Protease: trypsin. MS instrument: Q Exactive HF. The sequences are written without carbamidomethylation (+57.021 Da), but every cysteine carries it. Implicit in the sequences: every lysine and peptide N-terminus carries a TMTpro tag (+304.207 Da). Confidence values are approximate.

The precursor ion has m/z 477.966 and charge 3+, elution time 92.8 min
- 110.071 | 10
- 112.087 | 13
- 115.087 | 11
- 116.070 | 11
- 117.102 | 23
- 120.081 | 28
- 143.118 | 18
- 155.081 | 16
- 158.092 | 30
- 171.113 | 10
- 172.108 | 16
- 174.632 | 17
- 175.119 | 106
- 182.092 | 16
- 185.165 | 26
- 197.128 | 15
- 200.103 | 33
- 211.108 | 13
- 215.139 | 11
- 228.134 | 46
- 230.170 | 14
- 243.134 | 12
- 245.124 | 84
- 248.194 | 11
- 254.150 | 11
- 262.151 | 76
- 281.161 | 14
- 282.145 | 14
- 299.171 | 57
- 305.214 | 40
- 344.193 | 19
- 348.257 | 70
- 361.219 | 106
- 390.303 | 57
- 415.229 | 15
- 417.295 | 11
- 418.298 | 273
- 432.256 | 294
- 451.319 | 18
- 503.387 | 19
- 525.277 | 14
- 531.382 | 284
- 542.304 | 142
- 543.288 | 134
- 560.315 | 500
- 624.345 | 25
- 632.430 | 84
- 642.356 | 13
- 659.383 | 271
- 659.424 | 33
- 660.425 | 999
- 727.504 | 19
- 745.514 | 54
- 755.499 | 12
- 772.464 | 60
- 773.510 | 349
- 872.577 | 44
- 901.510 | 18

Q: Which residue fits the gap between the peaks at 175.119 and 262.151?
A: The gap comes to 87.032. The residue that fits is serine (S), residue mass 87.032.

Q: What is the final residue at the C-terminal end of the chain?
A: It is arginine (R).

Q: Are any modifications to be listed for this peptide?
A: No, nothing to report.

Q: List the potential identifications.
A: LLEIVQAVSR (confidence 99%)

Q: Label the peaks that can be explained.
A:
ion	m/z
R-NH3 immonium	112.087
int. AV-CO	143.118
y1-NH3	158.092
int. AV	171.113
y3-H2O^2	172.108
y1	175.119
int. QA	200.103
int. LE-CO	215.139
int. VQ	228.134
int. LE	243.134
y2-NH3	245.124
y2	262.151
int. VQA	299.171
tag ion	305.214
y3-NH3	344.193
y3	361.219
a1	390.303
y4-NH3	415.229
b1	418.298
y4	432.256
a2	503.387
b2	531.382
y5-H2O	542.304
y5-NH3	543.288
y5	560.315
a3	632.430
y6-NH3	642.356
y6	659.383
b3	660.425
a4	745.514
b4-H2O	755.499
y7	772.464
b4	773.510
b5	872.577
y8	901.510

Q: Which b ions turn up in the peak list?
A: b1, b2, b3, b4 and b5.